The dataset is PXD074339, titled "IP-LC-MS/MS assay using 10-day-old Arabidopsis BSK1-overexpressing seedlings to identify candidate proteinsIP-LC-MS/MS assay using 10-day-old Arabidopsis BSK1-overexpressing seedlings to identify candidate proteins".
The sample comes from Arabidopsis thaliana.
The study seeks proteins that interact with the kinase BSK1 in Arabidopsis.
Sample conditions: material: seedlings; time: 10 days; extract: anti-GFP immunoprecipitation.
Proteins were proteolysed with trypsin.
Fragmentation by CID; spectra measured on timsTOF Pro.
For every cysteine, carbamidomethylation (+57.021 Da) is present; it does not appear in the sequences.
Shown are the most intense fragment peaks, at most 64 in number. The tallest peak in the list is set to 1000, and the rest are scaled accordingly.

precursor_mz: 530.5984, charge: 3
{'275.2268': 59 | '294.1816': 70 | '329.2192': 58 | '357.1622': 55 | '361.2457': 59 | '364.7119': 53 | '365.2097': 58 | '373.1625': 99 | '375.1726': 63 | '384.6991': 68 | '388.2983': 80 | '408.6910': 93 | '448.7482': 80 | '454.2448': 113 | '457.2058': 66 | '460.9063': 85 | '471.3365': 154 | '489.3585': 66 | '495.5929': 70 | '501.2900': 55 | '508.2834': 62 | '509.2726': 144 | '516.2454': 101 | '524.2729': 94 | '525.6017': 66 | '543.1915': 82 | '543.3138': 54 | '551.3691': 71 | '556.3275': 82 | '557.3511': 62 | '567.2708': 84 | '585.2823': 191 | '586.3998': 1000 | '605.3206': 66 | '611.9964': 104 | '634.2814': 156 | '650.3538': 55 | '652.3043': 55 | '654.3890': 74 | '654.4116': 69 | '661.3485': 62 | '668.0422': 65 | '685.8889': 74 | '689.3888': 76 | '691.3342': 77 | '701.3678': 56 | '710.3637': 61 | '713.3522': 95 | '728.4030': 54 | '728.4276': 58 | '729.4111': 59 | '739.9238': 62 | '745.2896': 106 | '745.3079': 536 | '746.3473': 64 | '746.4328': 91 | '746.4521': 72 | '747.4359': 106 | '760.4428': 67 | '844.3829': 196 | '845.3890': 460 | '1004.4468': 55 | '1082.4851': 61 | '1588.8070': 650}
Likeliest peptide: (pyro)-QVDKMCVCPTLKK [90%]
Formula: C67H116N18O20S3; Calculated mass: 1588.7775 Da; Share of listed intensity explained: 39%; Protein: 2S seed storage protein 5 (SESA5, Q9FH31); Position in protein: 108-120; Species: Arabidopsis thaliana; Residues the ladder does not order: Q1-M5, P9-T10, L11-K13
Matched peaks:
388.2983  y3
586.3998  y5
746.4328  y6
585.2823  b5
745.3079  b6
373.1625  b6^2
844.3829  b7
471.3365  y4-H2O
728.4276  y6-H2O
729.4111  y6-NH3
364.7119  y6-H2O^2
365.2097  y6-NH3^2
567.2708  b5-H2O
713.3522  b12-H2O^2
357.1622  int. VCP
375.1726  int. DKM